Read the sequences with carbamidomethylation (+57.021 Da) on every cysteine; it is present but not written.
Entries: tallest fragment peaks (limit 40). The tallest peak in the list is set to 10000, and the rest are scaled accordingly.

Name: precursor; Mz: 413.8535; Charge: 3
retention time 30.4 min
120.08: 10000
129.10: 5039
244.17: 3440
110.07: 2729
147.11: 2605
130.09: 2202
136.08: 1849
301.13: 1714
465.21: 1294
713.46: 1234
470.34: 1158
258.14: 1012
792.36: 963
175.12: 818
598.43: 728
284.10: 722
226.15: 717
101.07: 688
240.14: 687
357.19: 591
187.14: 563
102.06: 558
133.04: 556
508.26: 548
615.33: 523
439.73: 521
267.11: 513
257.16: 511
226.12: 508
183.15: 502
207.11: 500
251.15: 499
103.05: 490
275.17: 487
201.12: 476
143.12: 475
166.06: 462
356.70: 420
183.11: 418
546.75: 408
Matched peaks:
mz,ion
147.11,y1 +K
275.17,y2 +Q
792.36,y6
465.21,y7^2 +H
546.75,y8^2 +Y
129.10,y1-H2O
130.09,y1-NH3
257.16,y2-H2O
258.14,y2-NH3
301.13,internal-YH
101.07,imm Q
102.06,imm E
110.07,imm H
120.08,imm F
133.04,imm C(cam)
136.08,imm Y
Proposed sequence: FYHEECVQK (confidence 99%)
Modifications: only the fixed ones
Chemical formula: C55H78N14O17S
Monoisotopic mass: 1238.5390 Da
Error: -0.3 ppm
Share of listed intensity explained: 65%
Backbone bonds with an ion: 5 of 8
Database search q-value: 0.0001
Protein: Histone-lysine N-methyltransferase, H3 lysine-36 specific (Nsd1, O88491)
Residues: 1512-1520
Order taken from the database: E4-V7

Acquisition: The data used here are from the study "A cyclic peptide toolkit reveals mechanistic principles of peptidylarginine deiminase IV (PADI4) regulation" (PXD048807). The sample material stems from Mus musculus. Recorded for this sample: strain: E14 mouse embryonic stem cells; material: cell lysate; genotype: stable expression of human PADI4; extract: cyclic peptide pull-down. Protease: trypsin. The instrument was Q Exactive, and the fragmentation method was HCD.